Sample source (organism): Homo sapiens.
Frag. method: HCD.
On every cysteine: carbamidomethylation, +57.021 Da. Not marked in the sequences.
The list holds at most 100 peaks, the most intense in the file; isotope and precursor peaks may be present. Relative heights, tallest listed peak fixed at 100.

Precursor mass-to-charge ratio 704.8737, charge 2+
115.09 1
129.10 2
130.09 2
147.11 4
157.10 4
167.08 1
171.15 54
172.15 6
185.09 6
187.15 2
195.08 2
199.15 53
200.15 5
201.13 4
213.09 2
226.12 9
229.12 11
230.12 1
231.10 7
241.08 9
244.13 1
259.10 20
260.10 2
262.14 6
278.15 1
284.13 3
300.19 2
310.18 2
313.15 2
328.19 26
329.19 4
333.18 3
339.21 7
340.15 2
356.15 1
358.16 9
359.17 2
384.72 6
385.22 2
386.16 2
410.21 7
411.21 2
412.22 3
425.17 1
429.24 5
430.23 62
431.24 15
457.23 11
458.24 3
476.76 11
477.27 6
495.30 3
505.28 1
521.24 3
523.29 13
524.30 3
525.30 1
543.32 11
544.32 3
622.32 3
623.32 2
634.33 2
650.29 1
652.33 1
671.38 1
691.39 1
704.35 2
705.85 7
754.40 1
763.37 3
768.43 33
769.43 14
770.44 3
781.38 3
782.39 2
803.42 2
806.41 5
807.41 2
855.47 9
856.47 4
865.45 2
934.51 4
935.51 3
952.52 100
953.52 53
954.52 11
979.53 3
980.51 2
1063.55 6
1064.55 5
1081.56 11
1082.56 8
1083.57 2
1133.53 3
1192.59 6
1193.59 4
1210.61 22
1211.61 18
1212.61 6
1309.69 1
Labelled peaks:
ion	m/z
y1 +K	147.11
y2 +D	262.14
y3 +A	333.18
y4 +P	430.23
y5 +L	543.32
y6 +Q	671.38
y7 +P	768.43
y7(2+)	384.72
y8 +S	855.47
y9 +P	952.52
y9(2+)	476.76
y10 +E	1081.56
y11 +E	1210.61
b2 +VV	199.15
b3 +E	328.19
b4 +E	457.23
b9	979.53
y1-H2O	129.10
y1-NH3	130.09
y2-H2O	244.13
y4-H2O	412.22
y9-H2O	934.51
y10-H2O	1063.55
y11-H2O	1192.59
b3-H2O	310.18
a2	171.15
a3	300.19
a4	429.24
internal-PS-CO	157.10
internal-PS-H2O	167.08
internal-PS	185.09
internal-VE-CO	201.13
internal-PQ	226.12
internal-VE	229.12
internal-EE-CO	231.10
internal-EE-H2O	241.08
internal-EE	259.10
internal-PAD	284.13
internal-SPQ	313.15
internal-PQL	339.21
internal-VEE-H2O	340.15
internal-EEP	356.15
internal-VEE	358.16
internal-PSPQ	410.21
internal-PSPQL	523.29
internal-PQLPAD	622.32
a2 13C	172.15
b2 13C	200.15
internal-VE 13C	230.12
internal-EE 13C	260.10
b3 13C	329.19
internal-VEE 13C	359.17
y7(2+) 13C	385.22
internal-PSPQ 13C	411.21
y4 13C	431.24
b4 13C	458.24
y9(2+) 13C	477.27
internal-PSPQL 13C	524.30
internal-PSPQL 13C2	525.30
y5 13C	544.32
y7 13C	769.43
y7 13C2	770.44
y8 13C	856.47
y9 13C	953.52
y9 13C2	954.52
y10-H2O 13C	1064.55
y10 13C	1082.56
y10 13C2	1083.57
y11-H2O 13C	1193.59
y11 13C	1211.61
y11 13C2	1212.61
Suggested sequence: VVEEPSPQLPADK (confidence 0.99)
Molecular formula: C62H101N15O22 | Calculated mass: 1407.7246 Da | Share of listed intensity explained: 92% | Bonds covered: 11 of 12 | Source protein: Dual specificity mitogen-activated protein kinase kinase 6 (MAP2K6, P52564) | Location: 270-282 | Precursor neutral mass: 1407.733 Da | Order not fixed by the main ion series: none